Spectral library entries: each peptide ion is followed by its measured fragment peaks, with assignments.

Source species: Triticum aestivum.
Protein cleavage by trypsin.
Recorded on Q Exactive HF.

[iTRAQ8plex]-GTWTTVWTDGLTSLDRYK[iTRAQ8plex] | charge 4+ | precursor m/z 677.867
(130.0647, 51)
(132.0799, 8)
(136.0752, 22) immonium Y
(145.1090, 8)
(159.0911, 100) immonium W
(167.0810, 8)
(187.0859, 8)
(201.1834, 33)
(203.1831, 12)
(219.1941, 22)
(221.1936, 9)
(305.2097, 10) cleaved tag
(362.2310, 13) b1
(385.7433, 9) y3++
(404.2778, 15)
(406.1234, 12)
(408.2188, 23)
(417.2244, 15)
(445.2671, 14) b2-H2O
(451.3152, 32) y1
(463.2781, 32) b2
(482.8191, 10)
(593.8378, 18) y7++
(603.3371, 11)
(621.3589, 9) a3
(637.4235, 10)
(649.3570, 21) b3
(732.3935, 18) b4-H2O
(736.4036, 27) y10++
(750.3996, 9) b4
(770.4807, 9) y3
(786.9282, 42) y11++
(807.4243, 9)
(815.4324, 9)
(833.4409, 49) b5-H2O
(851.4515, 27) b5
(879.9662, 42) y12++
(932.5099, 15) b6-H2O
(950.5203, 25) b6
(1186.6708, 10) y7
Probability: 99%